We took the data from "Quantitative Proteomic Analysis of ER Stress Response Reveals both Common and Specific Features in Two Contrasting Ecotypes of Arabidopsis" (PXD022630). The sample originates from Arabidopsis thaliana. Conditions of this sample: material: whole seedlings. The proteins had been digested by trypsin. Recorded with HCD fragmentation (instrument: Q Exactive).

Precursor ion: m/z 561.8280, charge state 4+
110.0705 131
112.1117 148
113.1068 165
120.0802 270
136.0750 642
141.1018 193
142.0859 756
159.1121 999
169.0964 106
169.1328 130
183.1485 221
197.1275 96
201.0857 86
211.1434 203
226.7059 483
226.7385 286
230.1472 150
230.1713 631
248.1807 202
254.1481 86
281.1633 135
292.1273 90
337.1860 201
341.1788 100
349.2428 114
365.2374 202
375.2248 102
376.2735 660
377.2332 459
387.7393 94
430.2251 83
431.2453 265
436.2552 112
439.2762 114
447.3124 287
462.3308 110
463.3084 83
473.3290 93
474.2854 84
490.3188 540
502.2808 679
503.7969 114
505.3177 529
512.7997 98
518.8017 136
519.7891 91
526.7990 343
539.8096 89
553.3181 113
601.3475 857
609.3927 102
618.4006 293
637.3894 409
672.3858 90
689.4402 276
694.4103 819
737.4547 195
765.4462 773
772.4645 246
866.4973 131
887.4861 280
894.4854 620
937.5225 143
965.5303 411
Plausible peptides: {"[TMT6plex]-NSAVPVGTVPIYQALEK[TMT6plex]": "probable, 90%"}
Modifications: a TMT 6/10/11-plex tag on the N-terminus and a TMT 6/10/11-plex tag on K17
Elemental formula: C97[13C]8H172N22[15N]2O29
Mass error: -4.5 ppm
Explained intensity: 33%
Bond coverage: 7 of 16
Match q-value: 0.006
Peak identities: 136.08 is imm Y, 230.17 is intact tag, 254.15 is int PVG, 376.27 is y1, 431.25 is b2, 474.29 is a3, 502.28 is b3, 505.32 is y2, 601.35 is b4, 618.40 is y3, 689.44 is y4, 765.45 is y12-NH3(2+), 937.52 is b8-H2O